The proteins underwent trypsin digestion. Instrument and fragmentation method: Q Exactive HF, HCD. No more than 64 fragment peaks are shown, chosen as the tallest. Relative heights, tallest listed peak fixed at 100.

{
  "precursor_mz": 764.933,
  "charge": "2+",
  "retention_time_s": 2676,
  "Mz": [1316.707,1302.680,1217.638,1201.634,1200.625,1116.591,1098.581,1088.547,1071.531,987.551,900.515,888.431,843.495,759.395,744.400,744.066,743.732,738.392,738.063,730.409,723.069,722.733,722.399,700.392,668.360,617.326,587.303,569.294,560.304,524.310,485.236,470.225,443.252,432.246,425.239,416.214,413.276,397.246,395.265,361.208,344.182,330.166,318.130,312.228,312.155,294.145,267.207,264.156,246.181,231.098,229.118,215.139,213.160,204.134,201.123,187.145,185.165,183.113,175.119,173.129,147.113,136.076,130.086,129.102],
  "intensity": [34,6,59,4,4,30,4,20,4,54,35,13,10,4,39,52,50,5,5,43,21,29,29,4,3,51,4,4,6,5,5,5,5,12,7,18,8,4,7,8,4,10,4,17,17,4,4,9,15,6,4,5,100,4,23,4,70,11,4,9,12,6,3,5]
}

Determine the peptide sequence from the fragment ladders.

From precursor m/z 764.933 and charge 2+, the neutral mass comes to 1527.851 Da.

y ladder, read from the C-terminal end, beginning with water plus a proton (19.018):
y1 147.113: +128.095 = K
y2 246.181: +99.068 = V
y3 361.208: +115.027 = D
y4 432.246: +71.038 = A
y5 560.304: +128.058 = Q
y6 617.326: +57.022 = G
y7 730.409: +113.083 = L/I
y8 843.495: +113.086 = L/I
y9 900.515: +57.020 = G
y10 987.551: +87.036 = S
y11 1116.591: +129.040 = E
y12 1217.638: +101.047 = T
y13 1316.707: +99.069 = V
From the final y ion to the full peptide (MH+): 212.15 = a gap, perhaps L/I + V

The b ladder begins at 1.007 (a proton) and is read from the N-terminus:
b2 213.160: +212.153 = a gap, perhaps L/I + V
b3 312.228: +99.068 = V
b4 413.276: +101.048 = T

These steps get as far as [212.153]VTESGLLGQADVK, leaving the gaps open. Mass does not tell L from I, so L stands for either.

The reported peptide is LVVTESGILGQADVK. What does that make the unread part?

Gap 212.153 -> LV (212.152)
Whole peptide: calculated 1527.851 Da, measured 1527.851.

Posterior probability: 99%
Fragment annotation: 129.102: y1-18, 130.086: y1-17, 147.113: y1, 173.129: int(VT-28), 183.113: int(VT-18), 185.165: a2, 201.123: int(VT), 213.160: b2, 231.098: int(TE), 246.181: y2, 312.228: b3, 318.130: int(TES), 344.182: y3-17, 361.208: y3, 395.265: b4-18, 413.276: b4, 432.246: y4, 524.310: b5-18, 560.304: y5, 617.326: y6, 668.360: b7-18, 730.409: y7, 843.495: y8, 900.515: y9, 987.551: y10, 1098.581: y11-18, 1116.591: y11, 1217.638: y12, 1316.707: y13
Apparently also in the isolation window: EVTITVTELEPDGK (2+, m/z 765.90): 204.134: y2, 229.118: b2, 330.166: b3, 416.214: y4, 443.252: b4, 888.431: y8, 1088.547: y10, 1201.634: y11, 1302.680: y12